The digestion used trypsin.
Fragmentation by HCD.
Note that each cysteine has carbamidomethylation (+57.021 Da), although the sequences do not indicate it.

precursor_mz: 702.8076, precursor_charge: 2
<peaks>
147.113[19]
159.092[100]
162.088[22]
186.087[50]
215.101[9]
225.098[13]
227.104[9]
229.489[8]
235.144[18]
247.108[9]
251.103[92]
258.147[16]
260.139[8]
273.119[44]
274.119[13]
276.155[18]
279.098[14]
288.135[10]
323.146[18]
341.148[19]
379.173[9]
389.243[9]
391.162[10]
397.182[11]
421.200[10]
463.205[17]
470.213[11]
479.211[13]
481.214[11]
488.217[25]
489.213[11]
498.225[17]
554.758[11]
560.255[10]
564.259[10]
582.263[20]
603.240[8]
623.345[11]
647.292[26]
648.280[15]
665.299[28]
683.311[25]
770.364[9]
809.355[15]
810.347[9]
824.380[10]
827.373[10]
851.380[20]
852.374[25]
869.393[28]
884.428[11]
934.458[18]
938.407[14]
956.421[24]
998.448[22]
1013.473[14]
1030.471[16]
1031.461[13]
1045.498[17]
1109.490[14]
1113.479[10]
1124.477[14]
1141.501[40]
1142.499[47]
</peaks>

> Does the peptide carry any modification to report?
Affirmative: oxidation on M6.

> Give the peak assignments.
147.113 [y1]; 276.155 [y2]; 389.243 [y3]; 623.345 [y5]; 770.364 [y6]; 884.428 [y7]; 998.448 [y8]; 279.098 [b2]; 258.147 [y2-H2O]; 934.458 [y8-CH4SO]; 1109.490 [y9-NH3]; 554.758 [y9-H2O++]; 251.103 [a2]

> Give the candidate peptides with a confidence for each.
DYQNNM(+15.99)SFLEK
Probability: 0.99

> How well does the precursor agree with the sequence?
The error is -1.5 ppm, given a calculated m/z of 702.8086.

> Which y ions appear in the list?
y1, y2, y3, y5, y6, y7 and y8.